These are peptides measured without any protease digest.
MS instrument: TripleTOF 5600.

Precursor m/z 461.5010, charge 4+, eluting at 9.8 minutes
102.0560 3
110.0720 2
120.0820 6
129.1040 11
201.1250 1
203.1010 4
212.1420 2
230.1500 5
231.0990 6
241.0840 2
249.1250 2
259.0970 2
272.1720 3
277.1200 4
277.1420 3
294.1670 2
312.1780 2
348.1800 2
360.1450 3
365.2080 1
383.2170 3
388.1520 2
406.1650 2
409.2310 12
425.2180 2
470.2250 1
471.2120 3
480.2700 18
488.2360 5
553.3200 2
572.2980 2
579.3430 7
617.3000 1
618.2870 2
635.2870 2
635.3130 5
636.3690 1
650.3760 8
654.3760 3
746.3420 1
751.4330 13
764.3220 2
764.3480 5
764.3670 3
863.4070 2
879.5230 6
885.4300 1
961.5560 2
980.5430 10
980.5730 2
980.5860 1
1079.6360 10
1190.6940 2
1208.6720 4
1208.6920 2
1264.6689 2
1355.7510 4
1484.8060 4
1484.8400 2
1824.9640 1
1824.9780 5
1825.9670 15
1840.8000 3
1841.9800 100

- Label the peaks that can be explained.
  102.06 [immonium E], 110.07 [immonium H], 120.08 [immonium F], 212.14 [b2-H2O], 230.15 [b2], 272.17 [y2], 365.21 [AHR internal], 388.15 [EEF-H2O internal], 406.17 [EEF internal], 409.23 [y3], 470.23 [b4-H2O], 471.21 [b4-NH3], 480.27 [y4], 488.24 [b4], 572.30 [y15³⁺], 579.34 [y5], 617.30 [b5-H2O], 618.29 [b5-NH3], 635.31 [b5], 650.38 [y6], 746.34 [b6-H2O], 751.43 [y7], 764.35 [b6], 863.41 [b7], 879.52 [y8], 980.57 [y9], 1079.64 [y10], 1208.67 [y11], 1355.75 [y12], 1484.81 [y13]

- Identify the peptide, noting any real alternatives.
  KTEEFEVTKTAVAHRP
Assignment confidence: almost certain, 99%

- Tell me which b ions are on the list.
  b2, b4, b5, b6 and b7.

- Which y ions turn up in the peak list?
  y2, y3, y4, y5, y6, y7, y8, y9, y10, y11, y12, y13 and y15.